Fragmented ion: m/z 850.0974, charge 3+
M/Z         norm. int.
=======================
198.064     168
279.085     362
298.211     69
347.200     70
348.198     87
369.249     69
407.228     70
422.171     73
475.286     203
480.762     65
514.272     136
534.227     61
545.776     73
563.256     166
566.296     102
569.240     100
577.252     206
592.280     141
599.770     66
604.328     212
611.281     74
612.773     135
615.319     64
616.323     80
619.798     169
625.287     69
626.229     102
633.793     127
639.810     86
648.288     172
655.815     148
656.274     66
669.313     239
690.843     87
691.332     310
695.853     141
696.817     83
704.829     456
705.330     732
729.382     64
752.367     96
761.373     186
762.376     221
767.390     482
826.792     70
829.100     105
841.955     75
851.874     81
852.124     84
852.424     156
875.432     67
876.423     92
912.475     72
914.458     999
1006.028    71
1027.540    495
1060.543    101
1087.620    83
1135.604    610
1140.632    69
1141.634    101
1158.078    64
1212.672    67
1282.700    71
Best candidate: M(ox)MPYSDKGNLIAAILFYENTLK (confidence 70%); or MM(ox)PYSDKGNLIAAILFYENTLK (confidence 30%)
Explained peaks under the best match: 475.29 y4; 604.33 y5; 767.39 y6; 914.46 y7; 1027.54 y8; 514.27 y8 2+; 1140.63 y9; 1282.70 y11; 1135.60 y20 2+; 279.09 b2; 626.23 b5; 577.25 b10 2+; 633.79 b11 2+; 669.31 b12 2+; 704.83 b13 2+; 761.37 b14 2+; 625.29 b11-NH3 2+; 752.37 b14-H2O 2+; 298.21 LIA internal; 369.25 LIAA internal; 705.33 b13 2+ 13C

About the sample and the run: This sample is of Flavobacterium sp. F52 origin. The protease used was trypsin. Instrument for these spectra: Orbitrap Fusion.